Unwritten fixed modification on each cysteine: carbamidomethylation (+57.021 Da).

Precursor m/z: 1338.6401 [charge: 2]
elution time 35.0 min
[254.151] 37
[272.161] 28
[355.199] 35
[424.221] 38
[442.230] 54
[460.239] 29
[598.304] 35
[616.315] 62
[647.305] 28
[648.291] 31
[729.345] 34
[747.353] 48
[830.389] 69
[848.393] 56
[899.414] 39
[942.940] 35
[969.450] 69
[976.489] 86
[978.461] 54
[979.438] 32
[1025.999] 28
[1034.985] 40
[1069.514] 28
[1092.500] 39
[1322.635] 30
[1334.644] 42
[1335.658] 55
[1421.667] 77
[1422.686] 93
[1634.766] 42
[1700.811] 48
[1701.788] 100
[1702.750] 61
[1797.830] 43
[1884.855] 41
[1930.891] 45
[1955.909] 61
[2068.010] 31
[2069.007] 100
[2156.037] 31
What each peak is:
b3-H2O 254.15
b3 272.16
b6-H2O 598.30
b6 616.32
int PDYSAL 647.31
b7-H2O 729.35
b7 747.35
b8-H2O 830.39
b8 848.39
b19-NH3(2+) 969.45
b9 976.49
b20-NH3(2+) 1026.00
b21-NH3(2+) 1069.51
b13 1334.64
b13 iso1 1335.66
b14 1421.67
y17 1700.81
b20 2068.01
y21-H2O 2156.04
Putative peptide: VATACLMTKPGGFSPDYSALSTASLM - highly likely, 90%
Elemental formula: C116H186N28O38S3 | Monoisotopic mass: 2675.2645 Da | Share of listed intensity explained: 46% | Backbone bonds with an ion: 8 of 25 | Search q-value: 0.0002 | Observed mass: 2675.266 Da | Cleavage: one end was not made by the enzyme | Residues whose order the peaks leave open: V1-T3, A4-L6, P10-F13, P15-L20, S21-M26

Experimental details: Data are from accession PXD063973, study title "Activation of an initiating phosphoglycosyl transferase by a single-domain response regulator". Taxon: Myxococcus xanthus DK 1622. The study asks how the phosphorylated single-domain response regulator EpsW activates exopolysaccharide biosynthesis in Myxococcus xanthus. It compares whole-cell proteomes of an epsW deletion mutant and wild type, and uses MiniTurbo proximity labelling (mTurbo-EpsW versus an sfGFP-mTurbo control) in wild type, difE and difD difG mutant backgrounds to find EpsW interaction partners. Sample details: strain: DK1622 background; material: cells. enzyme=trypsin. Spectra from Orbitrap Exploris 480, fragmentation method HCD.